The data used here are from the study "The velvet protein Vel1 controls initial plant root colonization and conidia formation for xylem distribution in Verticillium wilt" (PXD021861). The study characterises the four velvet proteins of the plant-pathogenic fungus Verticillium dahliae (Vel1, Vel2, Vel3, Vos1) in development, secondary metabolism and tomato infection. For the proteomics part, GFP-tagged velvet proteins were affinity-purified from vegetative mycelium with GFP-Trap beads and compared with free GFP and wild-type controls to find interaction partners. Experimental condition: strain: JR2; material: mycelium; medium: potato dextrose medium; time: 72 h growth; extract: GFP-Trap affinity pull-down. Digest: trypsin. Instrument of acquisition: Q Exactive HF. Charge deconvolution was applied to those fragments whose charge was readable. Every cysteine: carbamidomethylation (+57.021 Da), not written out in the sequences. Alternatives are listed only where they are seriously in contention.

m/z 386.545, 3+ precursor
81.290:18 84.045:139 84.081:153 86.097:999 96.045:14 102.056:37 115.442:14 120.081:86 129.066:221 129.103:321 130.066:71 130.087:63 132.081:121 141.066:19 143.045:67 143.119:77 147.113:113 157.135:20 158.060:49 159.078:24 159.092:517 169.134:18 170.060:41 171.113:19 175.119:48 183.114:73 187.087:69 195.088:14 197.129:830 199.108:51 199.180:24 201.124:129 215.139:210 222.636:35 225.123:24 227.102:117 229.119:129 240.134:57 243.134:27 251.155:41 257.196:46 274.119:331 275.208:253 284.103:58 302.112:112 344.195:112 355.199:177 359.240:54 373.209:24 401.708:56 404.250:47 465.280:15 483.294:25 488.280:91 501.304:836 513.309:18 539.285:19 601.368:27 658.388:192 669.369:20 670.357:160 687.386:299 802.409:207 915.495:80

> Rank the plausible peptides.
EILDWPEKK
Confidence in the match: almost certain

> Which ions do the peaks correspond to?
86.10 [immonium L/I], 501.30 [y4], 159.09 [immonium W], 274.12 [internal DW-CO], 129.10 [y1-H2O], 687.39 [y5], 275.21 [y2], 215.14 [a2], 802.41 [y6], 355.20 [internal PEK], 670.36 [y5-NH3], 84.08 [immonium K-NH3], 84.05 [immonium E-H2O], 201.12 [internal LD-CO], 229.12 [internal LD], 227.10 [internal PE], 147.11 [y1], 302.11 [internal DW], 344.20 [y5²⁺], 915.50 [y7], 130.09 [y1-NH3], 401.71 [y6²⁺], 199.11 [internal PE-CO], 404.25 [y3], 257.20 [y2-H2O], 251.16 [y4²⁺], 102.06 [a1], 243.13 [b2], 483.29 [y4-H2O], 225.12 [b2-H2O], 669.37 [y5-H2O]

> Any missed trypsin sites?
n = 1; after K8.

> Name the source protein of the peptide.
Phosphotransferase (BJF96_g1963, A0AA44WN95), residues 437 to 445; the same sequence is also encoded elsewhere (other genes: 1).

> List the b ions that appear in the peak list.
b2.